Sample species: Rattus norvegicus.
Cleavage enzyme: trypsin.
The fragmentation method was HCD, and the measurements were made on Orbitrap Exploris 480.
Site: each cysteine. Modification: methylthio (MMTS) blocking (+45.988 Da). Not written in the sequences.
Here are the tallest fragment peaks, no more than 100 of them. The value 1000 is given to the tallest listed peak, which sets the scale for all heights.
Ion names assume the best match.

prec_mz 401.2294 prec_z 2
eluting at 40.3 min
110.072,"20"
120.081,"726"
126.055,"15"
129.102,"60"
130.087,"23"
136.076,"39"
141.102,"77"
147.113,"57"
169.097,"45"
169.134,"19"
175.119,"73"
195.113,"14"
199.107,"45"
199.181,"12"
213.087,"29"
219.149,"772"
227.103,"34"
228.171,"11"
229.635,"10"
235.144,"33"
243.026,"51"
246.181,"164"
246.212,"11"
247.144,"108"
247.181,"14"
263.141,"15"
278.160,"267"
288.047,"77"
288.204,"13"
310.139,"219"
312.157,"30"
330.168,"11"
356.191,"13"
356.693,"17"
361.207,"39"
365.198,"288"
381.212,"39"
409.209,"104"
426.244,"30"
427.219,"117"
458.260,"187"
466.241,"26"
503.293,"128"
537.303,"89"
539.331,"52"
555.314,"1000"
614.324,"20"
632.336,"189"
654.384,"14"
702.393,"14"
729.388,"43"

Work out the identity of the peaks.
120.081 → imm. F
129.102 → y1-H2O
130.087 → y1-NH3
147.113 → y1
195.113 → internal-PP
213.087 → internal-PD
219.149 → a2
228.171 → y2-H2O
229.635 → y4^2
246.181 → y2
247.144 → b2
278.160 → y5^2
310.139 → internal-PPD
312.157 → internal-PDV
361.207 → y3
409.209 → internal-VPPD
458.260 → y4
537.303 → y5-H2O
555.314 → y5
654.384 → y6

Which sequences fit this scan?
FVPPDVK
Conf.: 99%
Alternative assignments: none found

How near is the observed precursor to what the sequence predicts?
The mass error is +1.3 ppm, as the calculated m/z is 401.2289.

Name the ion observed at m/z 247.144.
The peak at m/z 247.144 is b2: the first 2 residues (FV), charge 1+.